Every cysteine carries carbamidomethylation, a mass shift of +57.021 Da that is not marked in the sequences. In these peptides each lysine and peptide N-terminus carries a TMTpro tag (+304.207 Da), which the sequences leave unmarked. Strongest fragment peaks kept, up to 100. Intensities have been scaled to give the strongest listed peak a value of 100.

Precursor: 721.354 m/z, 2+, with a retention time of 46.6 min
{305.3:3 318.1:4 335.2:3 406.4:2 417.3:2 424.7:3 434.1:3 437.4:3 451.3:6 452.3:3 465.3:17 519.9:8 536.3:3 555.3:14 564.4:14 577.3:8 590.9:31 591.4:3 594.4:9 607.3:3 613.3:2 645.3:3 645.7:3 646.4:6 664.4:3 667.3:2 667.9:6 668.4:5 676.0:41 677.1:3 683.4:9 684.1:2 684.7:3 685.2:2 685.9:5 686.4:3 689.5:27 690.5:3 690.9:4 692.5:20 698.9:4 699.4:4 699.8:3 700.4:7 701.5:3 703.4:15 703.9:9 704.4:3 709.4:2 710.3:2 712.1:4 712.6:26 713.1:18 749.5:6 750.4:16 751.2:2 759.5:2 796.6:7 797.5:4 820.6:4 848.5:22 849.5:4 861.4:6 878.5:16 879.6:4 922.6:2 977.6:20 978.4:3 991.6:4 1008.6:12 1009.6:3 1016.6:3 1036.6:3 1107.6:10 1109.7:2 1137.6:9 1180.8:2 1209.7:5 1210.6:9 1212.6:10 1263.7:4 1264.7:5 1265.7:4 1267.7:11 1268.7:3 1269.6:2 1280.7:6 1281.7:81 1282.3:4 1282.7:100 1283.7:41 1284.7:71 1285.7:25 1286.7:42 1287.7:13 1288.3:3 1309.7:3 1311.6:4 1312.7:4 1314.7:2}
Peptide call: CVQGVCVCR (0.99)
Explained intensity: 25%
Bond coverage: 8 of 8
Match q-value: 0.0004
Protein: Tenascin-X (TNXB, P22105)
Measured neutral mass: 1440.693 Da
Order not fixed by the main ion series: none
Peak identities:
- 335.2: y2
- 417.3: y3-NH3
- 437.4: a1
- 465.3: b1
- 536.3: a2
- 564.4: b2
- 577.3: y4-NH3
- 594.4: y4
- 664.4: a3
- 692.5: b3
- 712.6: precursor-H2O(2+)
- 749.5: b4
- 750.4: y6
- 820.6: a5
- 848.5: b5
- 849.5: b5 13C
- 861.4: y7-NH3
- 878.5: y7
- 879.6: y7 13C
- 977.6: y8
- 978.4: y8 13C
- 991.6: b6-NH3
- 1008.6: b6
- 1009.6: b6 13C
- 1107.6: b7
- 1267.7: b8
- 1268.7: b8 13C

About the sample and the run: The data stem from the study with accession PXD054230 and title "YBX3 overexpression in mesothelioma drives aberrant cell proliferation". The sample was sourced from Homo sapiens. Sample details: material: cultured cells; extract: OOPS interface (RNA-bound proteins); mixed conditions: mesothelioma patient-derived cell lines 7T, 8T, 13T and healthy primary control cells. The digestion used trypsin. Precursors were fragmented using CID; instrument: Orbitrap Fusion Lumos. Fragment masses are of low resolution, good to about 0.5 m/z.